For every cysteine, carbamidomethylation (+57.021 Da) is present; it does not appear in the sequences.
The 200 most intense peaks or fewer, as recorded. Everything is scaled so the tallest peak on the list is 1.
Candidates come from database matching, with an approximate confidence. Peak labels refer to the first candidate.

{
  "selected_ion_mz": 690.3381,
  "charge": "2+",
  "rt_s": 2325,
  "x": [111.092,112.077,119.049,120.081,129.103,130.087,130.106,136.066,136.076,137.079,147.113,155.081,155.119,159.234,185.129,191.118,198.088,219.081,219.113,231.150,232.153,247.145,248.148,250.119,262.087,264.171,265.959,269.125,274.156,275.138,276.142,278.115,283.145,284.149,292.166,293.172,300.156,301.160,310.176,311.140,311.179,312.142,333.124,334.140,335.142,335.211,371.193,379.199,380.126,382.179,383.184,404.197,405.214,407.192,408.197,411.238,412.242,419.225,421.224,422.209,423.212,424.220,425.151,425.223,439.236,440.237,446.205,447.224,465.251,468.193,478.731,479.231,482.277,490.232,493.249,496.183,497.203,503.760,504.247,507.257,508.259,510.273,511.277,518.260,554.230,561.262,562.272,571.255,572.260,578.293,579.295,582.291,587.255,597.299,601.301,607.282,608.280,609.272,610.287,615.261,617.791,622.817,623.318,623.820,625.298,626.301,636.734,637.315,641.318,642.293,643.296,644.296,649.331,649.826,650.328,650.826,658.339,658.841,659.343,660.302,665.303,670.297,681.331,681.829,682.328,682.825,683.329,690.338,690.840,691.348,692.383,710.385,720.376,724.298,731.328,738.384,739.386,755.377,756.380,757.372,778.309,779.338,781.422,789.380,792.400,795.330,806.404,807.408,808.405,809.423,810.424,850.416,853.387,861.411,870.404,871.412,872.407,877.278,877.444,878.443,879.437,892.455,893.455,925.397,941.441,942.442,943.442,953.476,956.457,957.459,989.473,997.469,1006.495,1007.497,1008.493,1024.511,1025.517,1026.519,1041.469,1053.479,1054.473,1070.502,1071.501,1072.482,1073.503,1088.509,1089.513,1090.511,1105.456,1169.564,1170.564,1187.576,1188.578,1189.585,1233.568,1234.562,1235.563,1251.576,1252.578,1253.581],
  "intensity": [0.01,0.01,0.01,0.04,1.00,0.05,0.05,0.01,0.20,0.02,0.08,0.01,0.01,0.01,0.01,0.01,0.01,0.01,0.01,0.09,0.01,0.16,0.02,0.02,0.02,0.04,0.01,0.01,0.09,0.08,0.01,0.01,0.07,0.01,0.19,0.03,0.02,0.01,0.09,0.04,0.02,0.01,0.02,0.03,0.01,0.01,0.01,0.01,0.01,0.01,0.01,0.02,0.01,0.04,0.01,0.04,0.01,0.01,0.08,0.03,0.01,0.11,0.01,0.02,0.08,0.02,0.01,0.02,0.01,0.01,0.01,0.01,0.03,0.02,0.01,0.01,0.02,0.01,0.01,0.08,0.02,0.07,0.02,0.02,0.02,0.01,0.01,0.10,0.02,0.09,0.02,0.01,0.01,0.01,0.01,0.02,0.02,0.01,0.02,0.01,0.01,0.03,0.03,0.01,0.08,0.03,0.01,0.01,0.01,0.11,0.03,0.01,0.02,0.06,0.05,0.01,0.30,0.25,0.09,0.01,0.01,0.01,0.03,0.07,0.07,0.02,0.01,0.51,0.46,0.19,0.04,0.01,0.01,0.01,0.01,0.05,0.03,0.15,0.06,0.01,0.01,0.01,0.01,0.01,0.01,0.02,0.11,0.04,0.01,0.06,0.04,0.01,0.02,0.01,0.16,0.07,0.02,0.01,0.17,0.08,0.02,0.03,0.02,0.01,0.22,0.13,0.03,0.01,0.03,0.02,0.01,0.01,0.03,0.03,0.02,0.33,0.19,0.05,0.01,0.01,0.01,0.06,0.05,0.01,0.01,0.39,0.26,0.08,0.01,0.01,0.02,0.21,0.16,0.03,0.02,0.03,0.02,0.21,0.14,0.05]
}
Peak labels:
ion	m/z
y1	147.113
y2	310.176
y3	424.220
y4	571.255
y5	642.293
y6	755.377
y7	870.404
y8	941.441
y9	1088.509
y10	1251.576
b2	292.166
b3	439.236
b4	510.273
b5	625.298
b6	738.384
b7	809.423
b7++	405.214
b8	956.457
b8++	478.731
b9	1070.502
b10	1233.568
y1-H2O	129.103
y1-NH3	130.087
y3-NH3	407.192
y4-CH4SO	507.257
y4-NH3	554.230
y5-CH4SO	578.293
y7-CH4SO	806.404
y8-CH4SO	877.444
y9-CH4SO	1024.511
y10-CH4SO	1187.576
b2-H2O	274.156
b2-NH3	275.138
b3-H2O	421.224
b3-NH3	422.209
b4-NH3	493.249
b6-H2O	720.376
b7-NH3	792.400
b8-CH4SO	892.455
b9-CH4SO	1006.495
b9-NH3	1053.479
b10-CH4SO	1169.564
a2	264.171
a3	411.238
a4	482.277
a6	710.385
a7	781.422
precursor-CH4SO++	658.339
precursor-H2O++	681.331
precursor-NH3++	681.829
precursor++	690.338
int. LA	185.129
int. FA-CO	191.118
int. AM[Oxidation]	219.081
int. FA	219.113
int. NY-CO	250.119
int. M[Oxidation]N	262.087
int. NY	278.115
int. YF-CO	283.145
int. ADL	300.156
int. YF	311.140
int. AM[Oxidation]N	333.124
int. FAD	334.140
int. ADLA	371.193
int. YFA	382.179
int. M[Oxidation]NY	425.151
int. LAM[Oxidation]N	446.205
int. FADL	447.224
int. YFAD	497.203
immonium F	120.081
immonium Y	136.076
y1-H2O isotope	130.106
immonium Y isotope	137.079
b2-NH3 isotope	276.142
int. YF-CO isotope	284.149
b2 isotope	293.172
int. ADL isotope	301.160
y2 isotope	311.179
int. YF isotope	312.142
int. FAD isotope	335.142
int. YFA isotope	383.184
y3-NH3 isotope	408.197
a3 isotope	412.242
b3-NH3 isotope	423.212
y3 isotope	425.223
b3 isotope	440.237
b8++ isotope	479.231
y4-CH4SO isotope	508.259
b4 isotope	511.277
y4 isotope	572.260
y5-CH4SO isotope	579.295
b5 isotope	626.301
y5 isotope	643.296
y5 2nd isotope	644.296
precursor-CH4SO++ isotope	658.841
precursor-CH4SO++ 2nd isotope	659.343
precursor-NH3++ isotope	682.328
precursor-NH3++ 2nd isotope	682.825
precursor-NH3++ 3rd isotope	683.329
precursor++ isotope	690.840
b6 isotope	739.386
y6 isotope	756.380
y7-CH4SO isotope	807.408
y7-CH4SO 2nd isotope	808.405
b7 isotope	810.424
y7 isotope	871.412
y8-CH4SO isotope	878.443
b8-CH4SO isotope	893.455
y8 isotope	942.442
y8 2nd isotope	943.442
b8 isotope	957.459
b9-CH4SO isotope	1007.497
b9-CH4SO 2nd isotope	1008.493
y9-CH4SO isotope	1025.517
y9-CH4SO 2nd isotope	1026.519
b9-NH3 isotope	1054.473
b9 isotope	1071.501
y9 isotope	1089.513
y9 2nd isotope	1090.511
y10-CH4SO isotope	1188.578
y10-CH4SO 2nd isotope	1189.585
b10 isotope	1234.562
b10 2nd isotope	1235.563
y10 isotope	1252.578
y10 2nd isotope	1253.581
Sequence: KYFADLAM[Oxidation]NYK
ID confidence: very high
Modifications: oxidation on M8; Theoretical neutral mass: 1378.6591 Da; Share of listed intensity explained: 88%; Backbone bonds with an ion: 10 of 10; Taxon: Homo sapiens

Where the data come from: Sample origin: Homo sapiens. Proteins were subjected to digestion with trypsin. Fragmented by HCD.